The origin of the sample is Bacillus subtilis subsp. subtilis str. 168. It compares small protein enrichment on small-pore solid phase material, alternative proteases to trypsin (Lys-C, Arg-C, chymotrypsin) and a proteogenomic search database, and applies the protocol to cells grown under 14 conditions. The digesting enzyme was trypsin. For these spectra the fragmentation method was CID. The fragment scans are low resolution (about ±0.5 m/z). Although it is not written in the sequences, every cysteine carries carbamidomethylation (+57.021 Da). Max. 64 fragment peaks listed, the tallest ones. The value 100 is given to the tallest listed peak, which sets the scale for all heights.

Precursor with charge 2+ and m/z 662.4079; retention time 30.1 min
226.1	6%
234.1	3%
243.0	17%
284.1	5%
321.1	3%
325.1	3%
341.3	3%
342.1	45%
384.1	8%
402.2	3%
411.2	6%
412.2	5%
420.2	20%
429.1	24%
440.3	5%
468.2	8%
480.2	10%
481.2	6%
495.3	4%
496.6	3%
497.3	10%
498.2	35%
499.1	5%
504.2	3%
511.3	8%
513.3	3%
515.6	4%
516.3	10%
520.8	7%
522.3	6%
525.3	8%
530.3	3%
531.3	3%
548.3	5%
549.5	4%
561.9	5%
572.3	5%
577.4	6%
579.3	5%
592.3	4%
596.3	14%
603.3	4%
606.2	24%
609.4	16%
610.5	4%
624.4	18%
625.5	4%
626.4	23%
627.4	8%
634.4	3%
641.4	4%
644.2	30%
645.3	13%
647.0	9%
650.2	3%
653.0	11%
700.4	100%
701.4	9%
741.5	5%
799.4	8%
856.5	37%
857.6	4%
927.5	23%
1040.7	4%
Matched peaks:
603.3	y6
700.4	y7 +P
799.4	y8 +V
856.5	y9 +G
927.5	y10 +A
1040.7	y11 +L
520.8	y11++
577.4	y12++ +L
284.1	b3 +GIL
468.2	b5 +LA
525.3	b6 +G
624.4	b7 +V
342.1	y3-H2O
440.3	a5
497.3	a6
429.1	y4-H2O or y9++
625.5	b7 isotope
701.4	y7 isotope
857.6	y9 isotope
Leading candidate: GILLAGVPGVSRGK
Match confidence: 99%
PTMs: none
Monoisotopic mass: 1322.8034 Da
Error: -1.6 ppm
Matched intensity: 47%
Protein's organism: Bacillus subtilis
Observed mass: 1322.801 Da